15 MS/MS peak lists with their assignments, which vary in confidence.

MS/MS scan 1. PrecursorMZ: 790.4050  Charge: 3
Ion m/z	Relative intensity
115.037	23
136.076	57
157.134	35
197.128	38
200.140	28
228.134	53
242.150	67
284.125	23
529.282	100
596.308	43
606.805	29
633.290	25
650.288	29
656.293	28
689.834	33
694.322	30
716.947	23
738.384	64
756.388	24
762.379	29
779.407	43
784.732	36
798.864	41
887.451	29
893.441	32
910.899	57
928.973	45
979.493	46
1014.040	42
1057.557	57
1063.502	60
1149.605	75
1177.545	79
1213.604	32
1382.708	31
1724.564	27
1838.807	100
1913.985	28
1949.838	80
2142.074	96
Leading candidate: NLDAVHDITVAYPHNIPQSEK[Label:13C(6)15N(2)]
Confidence: high
Modified residues: a heavy SILAC label on K21
Molecular formula: C98[13C]6H161N27[15N]2O34
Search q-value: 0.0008
Observed mass: 2368.193 Da
Assigned peaks: immonium Y 136.076, a_2+ 200.140, b_2+ 228.134, y_9++ 529.282, y_5+ 596.308, b_6-NH3+ 633.290, precursor-NH3+++ 784.732, b_16++ 887.451, y_16++ 928.973, b_9+ 979.493, y_18++ 1014.040, y_9+ 1057.557, b_11+ 1149.605, y_19+ 2142.074

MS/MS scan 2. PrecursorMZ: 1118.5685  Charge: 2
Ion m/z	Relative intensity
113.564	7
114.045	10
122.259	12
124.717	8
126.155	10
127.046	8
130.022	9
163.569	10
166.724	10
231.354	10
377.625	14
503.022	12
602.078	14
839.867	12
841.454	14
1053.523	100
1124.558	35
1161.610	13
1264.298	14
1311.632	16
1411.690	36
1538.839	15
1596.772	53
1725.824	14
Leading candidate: LVEGLQGQTWAPDWVEELR[Label:13C(6)15N(4)]
Confidence: high
Modified residues: a heavy SILAC label on R19
Molecular formula: C95[13C]6H152N22[15N]4O31
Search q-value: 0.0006
Observed mass: 2235.122 Da
Assigned peaks: y_6+ 841.454, y_8+ 1053.523, y_9+ 1124.558, y_11+ 1411.690, y_13+ 1596.772

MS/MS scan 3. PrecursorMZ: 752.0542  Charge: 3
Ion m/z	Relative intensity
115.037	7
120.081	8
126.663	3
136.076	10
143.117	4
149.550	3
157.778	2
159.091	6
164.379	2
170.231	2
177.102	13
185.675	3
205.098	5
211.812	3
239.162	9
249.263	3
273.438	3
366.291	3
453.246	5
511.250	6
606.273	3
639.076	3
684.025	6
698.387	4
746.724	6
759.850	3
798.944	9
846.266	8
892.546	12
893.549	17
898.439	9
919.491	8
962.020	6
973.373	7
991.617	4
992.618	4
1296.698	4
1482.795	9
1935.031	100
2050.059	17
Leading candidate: GFDPNQLSVATLLFEGDR[Label:13C(6)15N(4)]EK[Label:13C(6)15N(2)]
Confidence: high
Modified residues: a heavy SILAC label on R18 and a heavy SILAC label on K20
Molecular formula: C87[13C]12H154N20[15N]6O33
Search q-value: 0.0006
Observed mass: 2253.141 Da
Assigned peaks: immonium F 120.081, a_2+ 177.102, b_2+ 205.098, int PNQL 453.246, y_18+++ 684.025, y_12++ 698.387, y_7+ 898.439, y_16++ 919.491, y_11+ 1296.698, y_13+ 1482.795, y_17+ 1935.031, y_18+ 2050.059

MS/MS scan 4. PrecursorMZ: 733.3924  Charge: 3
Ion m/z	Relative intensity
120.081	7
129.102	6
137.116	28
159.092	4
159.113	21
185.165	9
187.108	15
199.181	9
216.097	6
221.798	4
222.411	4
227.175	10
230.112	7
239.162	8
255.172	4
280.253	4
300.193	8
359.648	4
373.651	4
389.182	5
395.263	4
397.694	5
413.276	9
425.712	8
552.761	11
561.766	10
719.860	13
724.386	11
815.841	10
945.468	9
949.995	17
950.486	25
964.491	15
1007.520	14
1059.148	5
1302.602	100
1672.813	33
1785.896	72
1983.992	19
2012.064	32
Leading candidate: SVLLLAYK[Label:13C(6)15N(2)]PMEGNFEEIAR[Label:13C(6)15N(4)]
Confidence: high
Modified residues: a heavy SILAC label on K8 and a heavy SILAC label on R19
Molecular formula: C87[13C]12H158N18[15N]6O29S
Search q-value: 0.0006
Observed mass: 2197.155 Da
Assigned peaks: immonium F 120.081, a_2+ 159.113, b_2+ 187.108, int LL-CO 199.181, int LL 227.175, b_3+ 300.193, b_4-H2O+ 395.263, b_4+ 413.276, y_12++ 719.860, y_8+ 945.468, y_16++ 949.995, b_18++ 1007.520, y_11+ 1302.602, y_14+ 1672.813, y_15+ 1785.896, y_17+ 2012.064

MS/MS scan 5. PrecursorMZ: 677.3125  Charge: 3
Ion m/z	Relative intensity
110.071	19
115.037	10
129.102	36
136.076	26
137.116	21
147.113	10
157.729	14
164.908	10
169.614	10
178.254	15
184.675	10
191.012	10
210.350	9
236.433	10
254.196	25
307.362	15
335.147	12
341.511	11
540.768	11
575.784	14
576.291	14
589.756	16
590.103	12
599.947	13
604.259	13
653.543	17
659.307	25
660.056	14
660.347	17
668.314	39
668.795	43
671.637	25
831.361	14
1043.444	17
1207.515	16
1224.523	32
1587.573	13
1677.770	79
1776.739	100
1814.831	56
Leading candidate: unidentified
Observed mass: 2028.916 Da

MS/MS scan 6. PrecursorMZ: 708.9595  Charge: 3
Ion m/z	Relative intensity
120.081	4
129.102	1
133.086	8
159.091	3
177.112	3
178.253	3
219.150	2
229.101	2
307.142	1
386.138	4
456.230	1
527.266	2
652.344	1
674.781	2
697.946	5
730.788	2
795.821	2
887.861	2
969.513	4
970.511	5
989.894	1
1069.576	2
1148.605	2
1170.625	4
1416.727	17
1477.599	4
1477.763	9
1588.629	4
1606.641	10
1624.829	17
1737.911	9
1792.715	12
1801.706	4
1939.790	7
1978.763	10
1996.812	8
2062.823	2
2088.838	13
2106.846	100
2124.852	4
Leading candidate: QGFWEEFETLQQQEC[Carbamidomethyl]K and a calcium ion in place of two protons (+37.947 Da), position not fixed by the fragments
Confidence: high
Observed mass: 2123.857 Da
Assigned peaks: immonium F 120.081, y_1-H2O+ 129.102, immonium W 159.091, y_2+ 307.142, y_10++ 674.781, y_11-NH3++ 730.788, y_13-H2O++ 887.861, y_11+ 1477.599, y_12-H2O+ 1588.629, y_12+ 1606.641, y_13+ 1792.715, b_14-NH3+ 1801.706, y_14+ 1939.790, b_15+ 1978.763, y_15+ 1996.812

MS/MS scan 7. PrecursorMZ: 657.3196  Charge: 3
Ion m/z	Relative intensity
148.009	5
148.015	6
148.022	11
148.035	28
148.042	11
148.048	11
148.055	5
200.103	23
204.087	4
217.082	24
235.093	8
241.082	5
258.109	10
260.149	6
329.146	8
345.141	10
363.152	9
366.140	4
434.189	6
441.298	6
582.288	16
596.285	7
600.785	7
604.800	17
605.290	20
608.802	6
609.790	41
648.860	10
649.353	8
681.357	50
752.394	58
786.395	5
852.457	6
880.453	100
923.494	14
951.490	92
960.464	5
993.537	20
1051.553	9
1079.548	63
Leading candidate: R[Label:13C(6)15N(4)]QQQAATSESSQSEASVR[Label:13C(6)15N(4)]
Confidence: very low
Observed mass: 1968.937 Da
Assigned peaks: y_7+ 786.395, y_9+ 960.464

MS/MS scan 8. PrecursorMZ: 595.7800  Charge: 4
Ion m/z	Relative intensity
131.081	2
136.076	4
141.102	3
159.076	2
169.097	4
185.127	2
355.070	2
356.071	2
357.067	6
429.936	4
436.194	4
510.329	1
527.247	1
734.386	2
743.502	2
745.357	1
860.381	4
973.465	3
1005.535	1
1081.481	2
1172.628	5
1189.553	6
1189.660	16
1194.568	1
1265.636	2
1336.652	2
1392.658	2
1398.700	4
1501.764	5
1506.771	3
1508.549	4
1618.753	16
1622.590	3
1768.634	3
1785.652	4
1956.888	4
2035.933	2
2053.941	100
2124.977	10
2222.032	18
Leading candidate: ASPAPGSGHPEGPGAHLDMNSLDR[Label:13C(6)15N(4)]
Confidence: high
Modified residues: a heavy SILAC label on R24
Molecular formula: C92[13C]6H152N28[15N]4O35S
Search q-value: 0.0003
Observed mass: 2379.091 Da
Assigned peaks: a_2+ 131.081, int PA-CO 141.102, b_2+ 159.076, int PA 169.097, y_1+ 185.127, int PGSGH 436.194, y_6+ 745.357, y_7+ 860.381, y_8+ 973.465, y_13+ 1392.658, y_15+ 1618.753, y_19+ 1956.888, y_20-H2O+ 2035.933, y_20+ 2053.941, y_21+ 2124.977, y_22+ 2222.032

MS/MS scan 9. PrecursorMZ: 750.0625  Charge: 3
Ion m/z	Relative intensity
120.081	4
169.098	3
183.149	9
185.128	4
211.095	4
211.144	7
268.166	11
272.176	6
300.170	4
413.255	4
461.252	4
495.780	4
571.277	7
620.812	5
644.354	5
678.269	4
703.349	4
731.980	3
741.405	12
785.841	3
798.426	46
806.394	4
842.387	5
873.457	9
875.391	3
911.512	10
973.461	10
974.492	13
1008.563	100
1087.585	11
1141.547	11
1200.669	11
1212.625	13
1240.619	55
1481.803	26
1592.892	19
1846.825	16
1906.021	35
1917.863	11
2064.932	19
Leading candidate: ASPSPTDPVVPAVPIGPPPAGFR + a sodium ion in place of a proton (+21.982 Da) (site open)
Confidence: low
Observed mass: 2247.166 Da
Assigned peaks: immonium F 120.081, int PA 169.098, int PI-CO 183.149, int PI 211.144, int VPA 268.166, y_6+ 644.354, b_7+ 678.269, y_7+ 741.405, y_8+ 798.426, y_9+ 911.512, b_10+ 973.461, y_10+ 1008.563, b_12+ 1141.547, a_13+ 1212.625, b_13+ 1240.619, y_19+ 1906.021

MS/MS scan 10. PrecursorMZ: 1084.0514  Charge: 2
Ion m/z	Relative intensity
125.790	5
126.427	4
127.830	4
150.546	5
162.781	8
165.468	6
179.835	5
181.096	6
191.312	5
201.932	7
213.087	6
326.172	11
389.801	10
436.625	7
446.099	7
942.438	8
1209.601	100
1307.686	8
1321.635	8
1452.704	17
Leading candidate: LLPDIYGWPVATENWEQK[Label:13C(6)15N(2)]
Confidence: low
Observed mass: 2166.088 Da
Assigned peaks: int PD 213.087, int LPD 326.172, y_7+ 942.438, y_10+ 1209.601, y_12+ 1452.704

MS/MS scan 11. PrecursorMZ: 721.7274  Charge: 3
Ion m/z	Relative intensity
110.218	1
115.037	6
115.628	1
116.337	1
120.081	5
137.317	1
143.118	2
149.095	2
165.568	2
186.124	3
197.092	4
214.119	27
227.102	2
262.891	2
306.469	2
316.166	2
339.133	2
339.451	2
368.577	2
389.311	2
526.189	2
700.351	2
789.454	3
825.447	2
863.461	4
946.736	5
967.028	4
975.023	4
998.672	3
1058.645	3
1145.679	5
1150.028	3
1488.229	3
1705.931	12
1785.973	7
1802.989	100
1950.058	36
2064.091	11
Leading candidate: VNFPENGFLSPDK[Label:13C(6)15N(2)]LSLLEK[Label:13C(6)15N(2)]
Confidence: high
Modified residues: a heavy SILAC label on K13 and a heavy SILAC label on K19
Molecular formula: C87[13C]12H155N19[15N]4O30
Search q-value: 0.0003
Observed mass: 2162.160 Da
Assigned peaks: immonium F 120.081, a_2+ 186.124, b_2-NH3+ 197.092, b_2+ 214.119, int PE 227.102, y_17-NH3++ 967.028, y_9+ 1058.645, y_10+ 1145.679, y_15+ 1705.931, y_16-NH3+ 1785.973, y_16+ 1802.989, y_17+ 1950.058, y_18+ 2064.091

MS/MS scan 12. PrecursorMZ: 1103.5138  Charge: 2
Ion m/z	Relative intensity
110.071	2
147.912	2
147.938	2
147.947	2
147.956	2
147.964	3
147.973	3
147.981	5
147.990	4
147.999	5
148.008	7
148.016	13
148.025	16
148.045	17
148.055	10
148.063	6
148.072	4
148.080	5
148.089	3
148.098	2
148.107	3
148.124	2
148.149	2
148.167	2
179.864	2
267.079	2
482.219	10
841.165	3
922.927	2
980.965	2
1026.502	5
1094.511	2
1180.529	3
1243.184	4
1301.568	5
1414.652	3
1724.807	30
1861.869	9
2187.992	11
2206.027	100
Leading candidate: NMVHPNVIC[Carbamidomethyl]DGC[Carbamidomethyl]NGPVVGTR[Label:13C(6)15N(4)]
Confidence: high
Modified residues: carbamidomethylation on C9, carbamidomethylation on C12 and a heavy SILAC label on R20
Molecular formula: C83[13C]6H146N26[15N]4O29S3
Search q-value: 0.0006
Observed mass: 2205.013 Da
Assigned peaks: immonium H 110.071, b_4+ 482.219, y_17-NH3++ 922.927, y_18++ 980.965, y_10+ 1026.502, precursor-H2O++ 1094.511, b_10+ 1180.529, y_12+ 1301.568, y_13+ 1414.652, y_16+ 1724.807, y_17+ 1861.869, precursor+ 2206.027

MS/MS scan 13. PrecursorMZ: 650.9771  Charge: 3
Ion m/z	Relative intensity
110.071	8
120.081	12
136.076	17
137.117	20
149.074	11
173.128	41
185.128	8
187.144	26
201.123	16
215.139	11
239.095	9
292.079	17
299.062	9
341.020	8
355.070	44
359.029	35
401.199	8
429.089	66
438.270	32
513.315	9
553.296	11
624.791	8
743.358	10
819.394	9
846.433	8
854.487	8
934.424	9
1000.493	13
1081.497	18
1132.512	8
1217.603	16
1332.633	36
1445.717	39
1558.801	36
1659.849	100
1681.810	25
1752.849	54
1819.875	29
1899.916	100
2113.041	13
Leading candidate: MC[Carbamidomethyl]TLIDK[Label:13C(6)15N(2)]FDEHDGPVR[Label:13C(6)15N(4)]
Confidence: very high
Modified residues: carbamidomethylation on C2, a heavy SILAC label on K7 and a heavy SILAC label on R16
Molecular formula: C70[13C]12H129N17[15N]6O27S2
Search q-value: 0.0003
Observed mass: 1949.909 Da
Assigned peaks: immonium H 110.071, immonium F 120.081, y_1+ 185.128, int TL-CO 187.144, int TL 215.139, b_2+ 292.079, y_7-H2O++ 401.199, y_4+ 438.270, y_5+ 553.296, y_7+ 819.394, y_8+ 934.424, y_9+ 1081.497, y_10+ 1217.603, y_11+ 1332.633, y_12+ 1445.717, y_13+ 1558.801, y_14+ 1659.849, y_15+ 1819.875

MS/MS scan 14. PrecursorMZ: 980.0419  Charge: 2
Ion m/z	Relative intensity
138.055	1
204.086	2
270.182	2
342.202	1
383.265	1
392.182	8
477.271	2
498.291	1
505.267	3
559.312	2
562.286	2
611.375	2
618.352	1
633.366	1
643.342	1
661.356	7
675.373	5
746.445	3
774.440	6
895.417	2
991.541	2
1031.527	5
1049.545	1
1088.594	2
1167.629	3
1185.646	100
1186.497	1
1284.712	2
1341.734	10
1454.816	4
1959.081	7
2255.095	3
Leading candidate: LYDILGVPPGASENELK[Label:13C(6)15N(2)]K[Label:13C(6)15N(2)]
Confidence: high
Modified residues: a heavy SILAC label on K17 and a heavy SILAC label on K18
Molecular formula: C76[13C]12H143N17[15N]4O28
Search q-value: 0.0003
Observed mass: 1958.069 Da
Assigned peaks: int LGV 270.182, int DIL 342.202, int ILGV 383.265, b_3+ 392.182, a_4+ 477.271, b_4+ 505.267, b_5+ 618.352, b_6+ 675.373, a_7+ 746.445, b_7+ 774.440, y_9+ 991.541, y_10+ 1088.594, y_11-H2O+ 1167.629, y_11+ 1185.646, y_12+ 1284.712, y_13+ 1341.734, y_14+ 1454.816, precursor+ 1959.081

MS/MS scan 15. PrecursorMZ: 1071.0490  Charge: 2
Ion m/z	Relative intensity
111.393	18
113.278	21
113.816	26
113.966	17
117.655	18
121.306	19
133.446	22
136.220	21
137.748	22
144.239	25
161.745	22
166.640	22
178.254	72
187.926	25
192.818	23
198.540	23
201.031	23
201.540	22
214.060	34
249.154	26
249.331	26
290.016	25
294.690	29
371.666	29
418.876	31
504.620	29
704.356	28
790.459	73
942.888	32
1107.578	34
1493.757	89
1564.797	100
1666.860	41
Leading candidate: TFNLTAGSLESTEPIYVYK[Label:13C(6)15N(2)]
Confidence: low
Observed mass: 2140.083 Da
Assigned peaks: y_6+ 790.459, y_9+ 1107.578, y_13+ 1493.757, y_14+ 1564.797

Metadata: Sample: Homo sapiens. The proteins were cleaved with trypsin. MS used: Orbitrap Fusion Lumos. These are deconvoluted peaks, so an ion of higher charge, the precursor included, can appear at its 1+ m/z.